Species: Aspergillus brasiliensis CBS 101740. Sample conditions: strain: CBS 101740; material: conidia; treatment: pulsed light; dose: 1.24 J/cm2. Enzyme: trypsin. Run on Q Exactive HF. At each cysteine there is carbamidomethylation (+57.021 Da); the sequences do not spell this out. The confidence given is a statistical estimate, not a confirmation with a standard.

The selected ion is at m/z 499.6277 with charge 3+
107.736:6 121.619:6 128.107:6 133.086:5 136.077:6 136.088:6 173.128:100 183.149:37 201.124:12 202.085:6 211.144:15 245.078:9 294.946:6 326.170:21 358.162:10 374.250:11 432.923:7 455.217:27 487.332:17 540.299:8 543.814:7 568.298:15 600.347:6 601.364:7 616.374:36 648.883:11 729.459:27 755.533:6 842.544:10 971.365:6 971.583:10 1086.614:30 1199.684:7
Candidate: SIPLDEIIEIARK
Chance of being right: 0.99
Modifications: none | Chemical formula: C67H117N17O21 | Calculated mass: 1495.8610 Da | Explained intensity: 80% | Backbone bonds with an ion: 9 of 12 | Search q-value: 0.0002 | Protein match: 60S ribosomal protein L12 (ASPBRDRAFT_27974, A0A1L9UTF8) | Location: 103-115 | Organism: Aspergillus brasiliensis
Identified fragments: 173.13 (a2); 183.15 (int(IP-CO)); 201.12 (b2); 211.14 (int(IP)); 245.08 (int(DE)); 326.17 (int(PLD)); 358.16 (int(LDE)); 374.25 (y3); 432.92 (y11(3+)); 487.33 (y4); 543.81 (y9(2+)); 568.30 (int(PLDEI)); 600.35 (y10(2+)); 616.37 (y5); 648.88 (y11(2+)); 729.46 (y6); 842.54 (y7); 971.58 (y8); 1086.61 (y9); 1199.68 (y10)